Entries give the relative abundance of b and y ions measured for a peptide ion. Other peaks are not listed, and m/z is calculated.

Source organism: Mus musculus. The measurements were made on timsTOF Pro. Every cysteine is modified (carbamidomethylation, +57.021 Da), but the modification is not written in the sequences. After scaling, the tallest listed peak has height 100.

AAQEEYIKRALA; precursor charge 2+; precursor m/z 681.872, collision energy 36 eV
- 430.277 (100.00) y4
- 529.225 (92.24) b5
- 558.372 (62.06) y5
- 671.456 (49.15) y6
- 692.289 (52.59) b6
- 834.520 (45.68) y7
- 963.562 (49.15) y8
- 1092.605 (37.06) y9

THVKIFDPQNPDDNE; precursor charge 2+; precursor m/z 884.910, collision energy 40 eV
- 338.182 (52.25) b3
- 377.130 (24.44) y3
- 466.277 (58.89) b4
- 589.210 (100.00) y5
- 703.253 (95.56) y6
- 726.430 (21.11) b6
- 841.457 (63.33) b7
- 928.364 (86.67) y8

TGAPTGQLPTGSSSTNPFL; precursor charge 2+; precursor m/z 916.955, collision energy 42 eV
- 327.166 (100.00) b4
- 376.223 (63.13) y3
- 428.214 (27.37) b5
- 490.266 (43.16) y4
- 613.294 (31.57) b7
- 726.378 (48.41) b8
- 909.431 (33.69) y9
- 924.479 (10.53) b10

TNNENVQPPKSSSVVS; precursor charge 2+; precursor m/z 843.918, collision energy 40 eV
- 304.187 (15.65) y3
- 459.183 (25.22) b4
- 573.226 (9.56) b5
- 672.295 (54.79) b6
- 790.430 (20.00) y8
- 800.353 (70.46) b7
- 887.483 (100.00) y9
- 897.406 (33.91) b8
- 1015.542 (66.06) y10

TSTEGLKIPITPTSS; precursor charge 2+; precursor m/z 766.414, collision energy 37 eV
- 391.182 (100.00) y4
- 419.177 (50.98) b4
- 476.199 (52.93) b5
- 492.230 (45.09) y5
- 589.283 (48.05) b6
- 702.367 (54.88) y7
- 717.378 (63.72) b7
- 815.451 (47.07) y8
- 830.462 (76.46) b8
- 927.515 (47.07) b9
- 943.546 (26.46) y9
- 1040.599 (23.54) b10
- 1056.630 (34.30) y10

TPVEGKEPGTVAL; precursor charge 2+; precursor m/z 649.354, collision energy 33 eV
- 298.176 (100.00) b3
- 403.255 (36.84) y4
- 427.219 (41.46) b4
- 484.240 (34.20) b5
- 557.329 (55.27) y6
- 612.335 (57.23) b6
- 686.372 (26.98) y7
- 741.378 (42.77) b7
- 814.467 (5.92) y8
- 871.488 (39.48) y9
- 895.452 (35.52) b9
- 996.500 (46.04) b10
- 1000.531 (21.06) y10
- 1095.568 (36.18) b11
- 1099.599 (24.34) y11